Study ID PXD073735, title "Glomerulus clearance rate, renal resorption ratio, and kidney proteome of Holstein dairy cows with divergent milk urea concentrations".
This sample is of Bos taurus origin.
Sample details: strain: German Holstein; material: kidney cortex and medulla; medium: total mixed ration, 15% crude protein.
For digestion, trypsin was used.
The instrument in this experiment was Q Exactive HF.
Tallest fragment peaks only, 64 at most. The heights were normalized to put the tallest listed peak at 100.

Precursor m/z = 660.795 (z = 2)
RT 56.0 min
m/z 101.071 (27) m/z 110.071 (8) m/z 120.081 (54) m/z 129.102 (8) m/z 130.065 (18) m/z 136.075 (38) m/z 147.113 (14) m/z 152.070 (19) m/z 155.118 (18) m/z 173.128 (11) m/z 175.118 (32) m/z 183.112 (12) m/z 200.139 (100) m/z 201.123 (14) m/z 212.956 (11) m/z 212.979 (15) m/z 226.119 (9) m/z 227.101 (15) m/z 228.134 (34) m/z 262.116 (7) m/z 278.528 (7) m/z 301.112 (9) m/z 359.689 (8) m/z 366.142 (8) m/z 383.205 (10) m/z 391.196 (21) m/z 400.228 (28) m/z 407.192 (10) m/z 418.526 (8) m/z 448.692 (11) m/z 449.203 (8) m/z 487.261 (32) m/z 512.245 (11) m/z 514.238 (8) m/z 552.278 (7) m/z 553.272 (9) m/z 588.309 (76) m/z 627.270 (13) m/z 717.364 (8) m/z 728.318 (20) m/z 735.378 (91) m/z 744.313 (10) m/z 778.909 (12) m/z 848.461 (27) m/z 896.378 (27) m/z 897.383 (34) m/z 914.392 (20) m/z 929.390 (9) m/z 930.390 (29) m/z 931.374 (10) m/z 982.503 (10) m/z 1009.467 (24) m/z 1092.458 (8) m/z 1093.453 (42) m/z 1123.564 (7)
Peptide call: NLYW[Oxidation]TDSSYR (confidence 75%)
Fragment ions: {"200.139": "a2", "1093.453": "y8", "136.075": "imm(Y)", "228.134": "b2", "175.118": "y1", "930.390": "y7", "896.378": "b7", "391.196": "b3", "728.318": "y6", "627.270": "y5", "512.245": "y4"}